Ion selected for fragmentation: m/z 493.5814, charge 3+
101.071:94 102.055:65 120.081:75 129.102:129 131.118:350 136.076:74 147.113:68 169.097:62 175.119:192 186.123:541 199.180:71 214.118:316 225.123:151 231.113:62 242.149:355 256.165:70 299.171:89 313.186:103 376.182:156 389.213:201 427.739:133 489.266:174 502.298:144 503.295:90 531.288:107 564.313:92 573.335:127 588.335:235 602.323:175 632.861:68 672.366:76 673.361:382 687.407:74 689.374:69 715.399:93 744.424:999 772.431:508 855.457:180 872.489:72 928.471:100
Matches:
  QFM(ox)KPEEALVDR 0.90
Modifications: oxidation on M3 | Theoretical neutral mass: 1477.7235 Da | Error: -0.8 ppm | Matched intensity: 14% | Backbone bonds with an ion: 5 of 11 | Neutral mass: 1477.722 Da | Order not fixed by the main ion series: Q1-K4, P5-E7, V10-D11
Peak labels:
101.071 94 a1
102.055 65 Imm-E
120.081 75 Imm-F
129.102 129 unassigned
131.118 350 unassigned
136.076 74 unassigned
147.113 68 unassigned
169.097 62 unassigned
175.119 192 y1
186.123 541 unassigned
199.180 71 unassigned
214.118 316 unassigned
225.123 151 unassigned
231.113 62 unassigned
242.149 355 unassigned
256.165 70 unassigned
299.171 89 unassigned
313.186 103 unassigned
376.182 156 unassigned
389.213 201 y3
427.739 133 unassigned
489.266 174 unassigned
502.298 144 y4
503.295 90 unassigned
531.288 107 unassigned
564.313 92 unassigned
573.335 127 y5
588.335 235 unassigned
602.323 175 unassigned
632.861 68 unassigned
672.366 76 unassigned
673.361 382 unassigned
687.407 74 unassigned
689.374 69 unassigned
715.399 93 unassigned
744.424 999 unassigned
772.431 508 unassigned
855.457 180 unassigned
872.489 72 unassigned
928.471 100 y8
Looks chimeric with: LQGVVINDK, charge 2, m/z 493.29; its peaks: y1 147.113, b2 242.149, b3 299.171, y3 376.182, y4 489.266, y5 588.335, y6 687.407, y7 744.424

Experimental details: The protease used was trypsin. The spectra come from Orbitrap Exploris 480, and fragmentation was by HCD.